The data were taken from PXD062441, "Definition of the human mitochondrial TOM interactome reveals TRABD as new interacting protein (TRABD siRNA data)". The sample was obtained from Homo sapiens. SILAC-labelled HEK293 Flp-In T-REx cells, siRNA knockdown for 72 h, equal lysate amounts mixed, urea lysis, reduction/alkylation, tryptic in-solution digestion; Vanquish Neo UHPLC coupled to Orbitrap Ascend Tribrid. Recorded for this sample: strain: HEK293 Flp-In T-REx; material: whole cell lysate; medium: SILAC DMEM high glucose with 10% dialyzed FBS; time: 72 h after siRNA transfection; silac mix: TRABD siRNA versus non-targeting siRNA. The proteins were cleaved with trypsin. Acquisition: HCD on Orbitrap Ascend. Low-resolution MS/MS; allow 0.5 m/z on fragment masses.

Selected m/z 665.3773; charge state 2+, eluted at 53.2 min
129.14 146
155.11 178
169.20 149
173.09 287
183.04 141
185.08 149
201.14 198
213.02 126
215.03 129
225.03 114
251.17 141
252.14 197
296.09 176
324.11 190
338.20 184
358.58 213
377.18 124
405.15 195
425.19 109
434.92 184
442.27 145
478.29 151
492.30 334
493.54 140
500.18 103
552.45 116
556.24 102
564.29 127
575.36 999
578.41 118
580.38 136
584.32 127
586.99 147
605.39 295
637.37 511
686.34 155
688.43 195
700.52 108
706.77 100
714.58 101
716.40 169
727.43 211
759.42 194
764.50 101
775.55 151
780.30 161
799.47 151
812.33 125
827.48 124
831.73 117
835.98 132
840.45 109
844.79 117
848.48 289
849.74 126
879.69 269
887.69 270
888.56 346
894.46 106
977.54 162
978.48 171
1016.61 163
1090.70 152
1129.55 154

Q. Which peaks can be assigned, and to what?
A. 155.11 (y(1) +K[+8.0142]) | 252.14 (y(2) +P) | 478.29 (y(4) +PE) | 575.36 (y(5) +P) | 688.43 (y(6) +L) | 759.42 (y(7) +A) | 1016.61 (y(9) +EQ) | 1129.55 (y(10) +L) | 201.14 (b(2) +LS) | 183.04 (b(2)-H2O) | 425.19 (b(4)-H2O) | 173.09 (a(2))

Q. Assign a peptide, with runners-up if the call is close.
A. LSLEQALPPEPK[+8.0142], very high

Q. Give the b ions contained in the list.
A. b2.